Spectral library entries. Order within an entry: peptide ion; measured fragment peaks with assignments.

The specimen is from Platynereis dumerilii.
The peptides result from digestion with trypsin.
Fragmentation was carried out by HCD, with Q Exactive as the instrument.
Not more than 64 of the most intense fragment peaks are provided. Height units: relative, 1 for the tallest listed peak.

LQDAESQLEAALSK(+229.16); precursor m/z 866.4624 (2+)
110.072 (0.045)
112.076 (0.026)
120.081 (0.107)
136.076 (0.065)
159.077 (0.019) = internal DA-CO
159.092 (0.287)
173.150 (0.017)
175.119 (0.041)
175.157 (0.041)
176.160 (0.084)
187.071 (0.021) = internal DA
188.160 (0.055)
201.087 (0.024) = internal AE
216.098 (0.024) = internal SQ
225.124 (0.026) = b2-NH3
230.170 (1.000) = whole tag
242.150 (0.093) = b2
244.093 (0.062) = internal QD
248.180 (0.022)
298.103 (0.019) = internal DAE-H2O
304.775 (0.156)
313.244 (0.046)
315.130 (0.023) = internal QDA
316.114 (0.055) = internal DAE
327.130 (0.017)
330.270 (0.020)
357.178 (0.092) = b3
365.182 (0.086)
376.276 (0.934) = y1
383.191 (0.021)
384.140 (0.024)
385.135 (0.017)
411.188 (0.017) = b4-NH3
436.220 (0.060)
454.230 (0.040)
462.304 (0.019)
463.309 (0.293) = y2
490.319 (0.041)
513.189 (0.025)
531.205 (0.019)
534.347 (0.052)
539.339 (0.017)
562.357 (0.348)
576.393 (0.196) = y3
618.376 (0.023)
637.300 (0.040)
647.430 (0.168) = y4
663.387 (0.022)
694.007 (0.019)
709.424 (0.194)
717.448 (0.024)
718.467 (0.265) = y5
719.363 (0.019)
792.432 (0.064)
820.453 (0.050)
822.466 (0.017)
829.499 (0.059) = y6-H2O
847.510 (0.162) = y6
848.450 (0.188)
905.516 (0.044)
960.594 (0.182) = y7
1061.597 (0.022)
1088.652 (0.043) = y8
1175.682 (0.093) = y9
Assignment confidence: 0.90

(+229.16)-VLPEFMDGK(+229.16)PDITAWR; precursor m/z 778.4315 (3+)
110.072 (0.074)
112.076 (0.297)
120.081 (0.344) = imm F
133.043 (0.064)
136.076 (0.277)
158.093 (0.070) = y1-NH3
159.092 (0.159) = imm W
172.072 (0.249)
175.108 (0.253)
175.119 (0.349) = y1
205.676 (0.077)
205.701 (0.075)
213.087 (0.065) = internal PD
224.067 (0.064)
227.103 (0.106) = internal PE
230.171 (1.000) = whole tag
286.140 (0.111)
287.080 (0.063)
301.244 (0.300) = a1
309.156 (0.162)
329.239 (0.657) = b1
337.151 (0.168)
343.255 (0.098)
344.173 (0.097) = y2-NH3
376.276 (0.398)
400.166 (0.168)
400.276 (0.119)
414.328 (0.083) = a2
428.161 (0.078)
442.324 (0.507) = b2
456.339 (0.130)
489.360 (0.112)
497.182 (0.067)
513.361 (0.262)
618.402 (0.093)
627.368 (0.071) = internal DGK(+229.16)P
636.867 (0.347) = y9++
646.368 (0.509) = y5
668.420 (0.132) = b4
676.426 (0.138)
733.430 (0.077)
757.485 (0.092)
804.483 (0.093)
815.489 (0.065) = b5
844.461 (0.109) = b11++
858.449 (0.280) = y7
880.499 (0.087)
881.504 (0.136)
919.510 (0.061)
946.482 (0.165) = y14++
951.535 (0.086) = b13++
1002.439 (0.131)
1003.024 (0.073) = y15++
1034.520 (0.078)
1061.556 (0.148) = b7
1088.581 (0.067)
1089.081 (0.103)
1109.604 (0.066)
1110.607 (0.141)
1116.495 (0.083)
1116.597 (0.088)
1246.593 (0.062)
1272.725 (0.082) = y9
1735.839 (0.075)
Assignment confidence: 0.99

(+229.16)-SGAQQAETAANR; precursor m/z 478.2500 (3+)
110.072 (0.072)
112.087 (0.071) = imm R-NH3
115.087 (0.047)
116.071 (0.042)
136.076 (0.034)
145.097 (0.038) = internal TA-CO
155.082 (0.141) = internal TA-H2O
158.093 (0.100) = y1-NH3
173.092 (0.075) = internal TA
173.149 (0.039)
175.119 (0.358) = y1
185.091 (0.042)
195.076 (0.043)
201.087 (0.053) = internal AE
205.140 (0.141)
212.103 (0.035)
213.087 (0.052)
230.170 (0.266) = whole tag
238.118 (0.035)
240.098 (0.108)
255.109 (0.048)
255.145 (0.089)
266.113 (0.071)
272.135 (0.105) = y2-NH3
284.123 (0.048)
287.163 (0.134)
289.162 (0.068) = y2
304.776 (0.063)
317.202 (0.047) = b1
326.145 (0.043)
343.173 (0.073) = y3-NH3
344.213 (0.128)
351.192 (0.038)
360.199 (0.190) = y3
374.224 (0.291) = b2
376.275 (0.042)
414.210 (0.035) = y4-NH3
416.233 (0.035)
417.266 (0.246) = a3
431.237 (0.210) = y4
445.261 (1.000) = b3
462.288 (0.373)
498.287 (0.058)
532.284 (0.425) = y5
545.324 (0.134) = a4
573.320 (0.551) = b4
590.346 (0.043)
597.355 (0.052)
612.347 (0.126)
624.339 (0.049)
643.311 (0.103) = y6-H2O
661.327 (0.373) = y6
684.388 (0.043)
700.346 (0.062)
701.380 (0.131) = b5
710.368 (0.037)
714.352 (0.093) = y7-H2O
732.363 (0.219) = y7
772.412 (0.040) = b6
799.423 (0.036)
801.435 (0.222)
843.395 (0.041) = y8-NH3
858.412 (0.040)
860.422 (0.053) = y8
Assignment confidence: 0.99

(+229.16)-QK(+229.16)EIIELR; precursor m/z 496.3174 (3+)
110.072 (0.162)
112.076 (0.265)
112.087 (0.074) = imm R-NH3
115.087 (0.029)
116.071 (0.101)
120.081 (0.026)
136.076 (0.040)
156.113 (0.073)
158.092 (0.173) = y1-NH3
175.108 (0.147)
175.119 (0.676) = y1
176.160 (0.028)
188.160 (0.033)
197.128 (0.024)
230.170 (0.424) = whole tag
243.134 (0.063) = internal EI
248.180 (0.033)
255.144 (0.074)
271.176 (0.109) = y2-NH3
280.220 (0.080)
288.203 (1.000) = y2
290.134 (0.023)
294.218 (0.041)
304.778 (0.267)
344.247 (0.070)
358.247 (0.117) = b2++
376.276 (0.130)
400.792 (0.122)
414.790 (0.102)
417.247 (0.032) = y3
429.302 (0.024)
464.288 (0.030)
465.313 (0.106)
478.809 (0.072)
479.273 (0.033)
479.310 (0.678) = b4++
487.307 (0.036) = internal K(+229.16)E
490.254 (0.037)
521.855 (0.078)
530.331 (0.117) = y4
535.852 (0.248) = b5++
549.323 (0.069)
586.378 (0.145)
599.873 (0.040)
600.374 (0.579) = b6++
603.336 (0.025)
659.370 (0.073)
664.909 (0.288)
665.410 (0.386)
665.910 (0.453)
693.973 (0.034)
772.459 (0.079) = y6
799.488 (0.037)
800.486 (0.067)
833.475 (0.026)
836.479 (0.035)
900.518 (0.090)
957.615 (0.028) = b4
1041.609 (0.083)
1043.615 (0.112)
1170.684 (0.144)
1172.680 (0.112)
1174.684 (0.162)
1176.702 (0.035)
Assignment confidence: 0.90
Runners-up: (+229.16)-QK(+229.16)IEIELR: 0.05